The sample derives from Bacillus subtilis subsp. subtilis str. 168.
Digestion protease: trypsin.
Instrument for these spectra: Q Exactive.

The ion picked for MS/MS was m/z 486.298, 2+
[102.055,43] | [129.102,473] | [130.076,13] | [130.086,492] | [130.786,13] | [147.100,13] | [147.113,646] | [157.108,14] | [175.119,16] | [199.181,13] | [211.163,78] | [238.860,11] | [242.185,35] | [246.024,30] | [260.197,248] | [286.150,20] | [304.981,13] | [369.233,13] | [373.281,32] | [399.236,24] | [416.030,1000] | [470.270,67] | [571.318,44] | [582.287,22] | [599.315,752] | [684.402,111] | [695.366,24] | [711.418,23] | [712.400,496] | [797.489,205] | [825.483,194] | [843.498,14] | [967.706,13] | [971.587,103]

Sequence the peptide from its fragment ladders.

For precursor m/z 486.298 and charge 2+: neutral mass 970.581 Da.

y fragments, read from the C-terminus, starting with one water and one proton (19.018):
y1 147.113: +128.095 = K
y2 260.197: +113.084 = L/I
y3 373.281: +113.084 = L/I
Remainder from the last y ion to MH+: 598.31 = an unresolved gap

Series: b; read from: N-terminus; start: a proton (1.007):
b2 286.150: +285.143 = a gap consistent with E + R, or V + W
b3 399.236: +113.086 = L/I
b4 470.270: +71.034 = A
b5 599.315: +129.045 = E
b6 712.400: +113.085 = L/I
b7 825.483: +113.083 = L/I
Going from the last b ion to the whole peptide (MH+ minus water): 128.10 = K

These singly charged ions give only part of the sequence: <285.143>LAELLK. Mass does not tell L from I, so L stands for either.

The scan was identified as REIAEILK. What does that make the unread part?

RE accounts for the 285.143 gap (calc. 285.144).
The peptide's calculated mass is 970.581 Da.

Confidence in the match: 99%
Fragment matches: 102.055 -> imm E, 129.102 -> y1-H2O, 130.086 -> y1-NH3, 147.113 -> y1, 242.185 -> y2-H2O, 260.197 -> y2, 286.150 -> b2, 373.281 -> y3, 399.236 -> b3, 470.270 -> b4, 571.318 -> a5, 582.287 -> b5-NH3, 599.315 -> b5, 684.402 -> a6, 695.366 -> b6-NH3, 712.400 -> b6, 797.489 -> a7, 825.483 -> b7, 971.587 -> prec